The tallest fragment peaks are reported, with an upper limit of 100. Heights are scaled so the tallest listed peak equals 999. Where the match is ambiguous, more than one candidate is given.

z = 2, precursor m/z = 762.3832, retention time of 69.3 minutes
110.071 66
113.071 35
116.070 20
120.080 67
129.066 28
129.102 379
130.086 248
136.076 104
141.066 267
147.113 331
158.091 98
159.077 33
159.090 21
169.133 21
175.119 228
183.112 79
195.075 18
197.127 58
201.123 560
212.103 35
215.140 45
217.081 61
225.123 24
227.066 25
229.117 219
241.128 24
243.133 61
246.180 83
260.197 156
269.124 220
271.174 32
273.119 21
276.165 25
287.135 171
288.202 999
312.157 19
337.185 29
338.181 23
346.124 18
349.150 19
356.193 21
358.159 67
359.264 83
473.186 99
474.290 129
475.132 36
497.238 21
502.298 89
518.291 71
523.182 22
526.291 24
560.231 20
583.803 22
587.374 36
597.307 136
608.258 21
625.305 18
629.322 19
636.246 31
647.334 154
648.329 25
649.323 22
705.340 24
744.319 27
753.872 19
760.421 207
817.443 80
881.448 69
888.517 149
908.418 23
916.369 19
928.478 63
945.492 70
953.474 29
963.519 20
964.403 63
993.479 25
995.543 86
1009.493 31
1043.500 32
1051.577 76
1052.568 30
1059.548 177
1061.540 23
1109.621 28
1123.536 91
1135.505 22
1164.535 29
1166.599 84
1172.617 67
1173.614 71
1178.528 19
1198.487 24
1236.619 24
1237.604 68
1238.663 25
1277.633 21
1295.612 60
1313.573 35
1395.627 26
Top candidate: DLEDYKIENGTVK, 0.99
Molecular formula: C66H106N16O25
Explained intensity: 37%
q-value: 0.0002
Organism: Mytilus edulis
Precursor neutral mass: 1522.752 Da
Ion assignments: 147.113 = y1; 246.180 = y2; 518.291 = y5; 647.334 = y6; 760.421 = y7; 888.517 = y8; 1051.577 = y9; 526.291 = y9^2; 1166.599 = y10; 583.803 = y10^2; 648.329 = y11^2; 229.117 = b2; 358.159 = b3; 473.186 = b4; 636.246 = b5; 129.102 = y1-H2O; 130.086 = y1-NH3; 629.322 = y6-H2O; 1277.633 = y11-H2O; 201.123 = a2; 608.258 = a5; 753.872 = precursor-NH3^2; 273.119 = int(NGT); 136.076 = imm. Y

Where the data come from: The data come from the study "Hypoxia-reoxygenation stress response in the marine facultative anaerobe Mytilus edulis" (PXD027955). Biological source: Mytilus edulis. Recorded for this sample: material: digestive gland mitochondria; extract: phosphoprotein enrichment; treatment: hypoxia-reoxygenation (10 min anoxia, 15 min reoxygenation). The proteins had been digested by trypsin. The mass spectrometer used for acquisition was Q Exactive.